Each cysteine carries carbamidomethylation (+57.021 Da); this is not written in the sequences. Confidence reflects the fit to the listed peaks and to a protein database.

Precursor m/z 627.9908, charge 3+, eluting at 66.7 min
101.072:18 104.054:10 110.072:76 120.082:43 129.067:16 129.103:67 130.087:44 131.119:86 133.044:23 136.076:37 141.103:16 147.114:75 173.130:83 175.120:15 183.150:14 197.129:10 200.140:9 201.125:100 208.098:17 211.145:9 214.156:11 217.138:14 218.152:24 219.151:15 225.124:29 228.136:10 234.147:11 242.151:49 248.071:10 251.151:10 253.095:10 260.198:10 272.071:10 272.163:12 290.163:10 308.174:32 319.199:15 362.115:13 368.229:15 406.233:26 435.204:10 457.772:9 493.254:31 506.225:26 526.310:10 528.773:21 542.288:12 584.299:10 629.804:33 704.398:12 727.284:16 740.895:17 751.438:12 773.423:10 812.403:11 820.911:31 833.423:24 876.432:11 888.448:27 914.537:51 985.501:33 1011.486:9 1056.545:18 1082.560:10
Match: LQCSNLDHPLNAISTAK [firm]
Mods: only the fixed ones
Chemical formula: C79H132N24O27S
Calculated monoisotopic mass: 1880.9414 Da
Error: +4.8 ppm
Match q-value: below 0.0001
Protein match: Mitochondrial thiamine pyrophosphate carrier 1 (CAALFM_C209510CA, Q59YC3)
Protein positions: 414-430
Organism: Candida albicans
Stretches of unproven order: L1-Q2, S4-H8, P9-L10, N11-I13
Peak labels:
101.072 18 immonium Q
104.054 10 n/a
110.072 76 immonium H
120.082 43 n/a
129.067 16 n/a
129.103 67 y1-H2O
130.087 44 y1-NH3
131.119 86 n/a
133.044 23 immonium C(cam)
136.076 37 n/a
141.103 16 n/a
147.114 75 y1
173.130 83 n/a
175.120 15 n/a
183.150 14 n/a
197.129 10 n/a
200.140 9 y2-H2O
201.125 100 y2-NH3
208.098 17 n/a
211.145 9 n/a
214.156 11 a2
217.138 14 n/a
218.152 24 y2
219.151 15 n/a
225.124 29 b2-NH3
228.136 10 n/a
234.147 11 n/a
242.151 49 b2
248.071 10 n/a
251.151 10 n/a
253.095 10 n/a
260.198 10 n/a
272.071 10 n/a
272.163 12 internal AIS
290.163 10 n/a
308.174 32 n/a
319.199 15 y3
362.115 13 internal CSN
368.229 15 n/a
406.233 26 y4
435.204 10 n/a
457.772 9 y9²⁺
493.254 31 n/a
506.225 26 n/a
526.310 10 n/a
528.773 21 n/a
542.288 12 n/a
584.299 10 n/a
629.804 33 n/a
704.398 12 y7
727.284 16 n/a
740.895 17 y14²⁺
751.438 12 n/a
773.423 10 n/a
812.403 11 y15-NH3²⁺
820.911 31 y15²⁺
833.423 24 n/a
876.432 11 y16-NH3²⁺
888.448 27 n/a
914.537 51 y9
985.501 33 n/a
1011.486 9 n/a
1056.545 18 n/a
1082.560 10 n/a

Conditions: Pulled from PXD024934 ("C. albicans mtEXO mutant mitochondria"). This one is from Candida albicans. Peptides were produced with trypsin as the protease. Precursors were fragmented using HCD; instrument: LTQ Orbitrap Elite.